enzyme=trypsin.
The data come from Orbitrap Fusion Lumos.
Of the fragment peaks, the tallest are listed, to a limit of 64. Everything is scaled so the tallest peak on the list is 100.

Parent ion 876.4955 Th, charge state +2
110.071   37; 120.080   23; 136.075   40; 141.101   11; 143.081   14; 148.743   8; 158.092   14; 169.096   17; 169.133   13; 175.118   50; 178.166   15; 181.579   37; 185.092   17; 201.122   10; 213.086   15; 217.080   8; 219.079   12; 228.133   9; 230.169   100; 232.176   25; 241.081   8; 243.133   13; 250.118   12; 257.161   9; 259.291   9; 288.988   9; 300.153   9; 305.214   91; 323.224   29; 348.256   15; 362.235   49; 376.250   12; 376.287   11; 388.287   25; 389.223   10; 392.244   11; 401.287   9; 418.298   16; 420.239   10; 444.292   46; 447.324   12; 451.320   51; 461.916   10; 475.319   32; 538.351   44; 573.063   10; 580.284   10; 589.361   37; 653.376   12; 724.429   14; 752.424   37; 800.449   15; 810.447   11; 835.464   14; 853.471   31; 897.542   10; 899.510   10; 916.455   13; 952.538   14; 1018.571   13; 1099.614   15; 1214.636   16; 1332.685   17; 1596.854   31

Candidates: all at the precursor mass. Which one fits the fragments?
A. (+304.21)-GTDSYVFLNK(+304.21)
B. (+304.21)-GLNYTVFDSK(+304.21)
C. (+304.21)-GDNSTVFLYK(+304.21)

(B)
The matched b and y ions number 2 for A, 13 for B and 2 for C.

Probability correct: 99%
Annotation: 451.32 (y1) | 538.35 (y2) | 653.38 (y3) | 800.45 (y4) | 899.51 (y5) | 362.24 (b1) | 475.32 (b2) | 589.36 (b3) | 752.42 (b4) | 853.47 (b5) | 952.54 (b6) | 1099.61 (b7) | 1214.64 (b8) | 835.46 (b5-H2O) | 447.32 (a2) | 724.43 (a4) | 120.08 (Imm-F) | 136.08 (Imm-Y) | 305.21 (cleaved tag)